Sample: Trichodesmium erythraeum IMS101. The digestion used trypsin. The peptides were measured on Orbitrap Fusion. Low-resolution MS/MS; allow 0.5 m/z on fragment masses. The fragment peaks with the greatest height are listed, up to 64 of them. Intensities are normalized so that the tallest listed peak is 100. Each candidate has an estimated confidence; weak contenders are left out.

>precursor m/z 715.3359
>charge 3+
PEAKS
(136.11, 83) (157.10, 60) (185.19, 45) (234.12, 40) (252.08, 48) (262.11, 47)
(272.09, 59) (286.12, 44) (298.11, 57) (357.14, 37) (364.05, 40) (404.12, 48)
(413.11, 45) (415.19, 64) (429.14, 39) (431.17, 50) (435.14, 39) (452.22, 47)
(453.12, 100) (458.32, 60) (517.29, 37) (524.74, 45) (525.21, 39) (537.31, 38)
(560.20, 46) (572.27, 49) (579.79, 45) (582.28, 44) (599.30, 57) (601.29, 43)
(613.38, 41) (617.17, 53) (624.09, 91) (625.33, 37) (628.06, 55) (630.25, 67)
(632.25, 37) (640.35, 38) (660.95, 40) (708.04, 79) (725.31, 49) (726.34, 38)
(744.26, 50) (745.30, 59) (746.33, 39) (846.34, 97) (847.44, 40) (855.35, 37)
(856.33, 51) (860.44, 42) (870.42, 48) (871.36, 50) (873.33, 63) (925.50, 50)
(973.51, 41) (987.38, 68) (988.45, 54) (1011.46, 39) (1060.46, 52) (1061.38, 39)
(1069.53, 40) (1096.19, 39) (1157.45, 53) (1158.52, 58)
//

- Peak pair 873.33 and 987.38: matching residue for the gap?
  The gap comes to 114.05. The residue that fits is asparagine (N), residue mass 114.04.

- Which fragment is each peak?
  262.11 y2 +DK, 404.12 y4 +AA, 517.29 y5 +L, 630.25 y6 +I, 745.30 y7 +D, 860.44 y8 +D, 973.51 y9 +L, 1060.46 y10 +S, 1157.45 y11 +P, 579.79 y11^2, 846.34 y15^2, 252.08 b2 +HN, 453.12 b4 +SN, 744.26 b6 +YQ, 873.33 b7 +E, 987.38 b8 +N, 871.36 b15^2, 136.11 Imm-Y, 988.45 b8 M+1, 1061.38 y10 M+1

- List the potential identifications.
  HNSNYQENPSLDDILAADK (very high)

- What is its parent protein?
  1-deoxy-D-xylulose 5-phosphate reductoisomerase (dxr, Q119E5), residues 375 to 393.

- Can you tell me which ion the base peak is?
  m/z 453.12 is due to b4, that is, the first 4 residues (HNSN), charge 1+.

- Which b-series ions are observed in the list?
  b2, b4, b6, b7, b8 and b15.

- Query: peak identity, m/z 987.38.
  The m/z 987.38 peak is b8, meaning the first 8 residues (HNSNYQEN), charge 1+.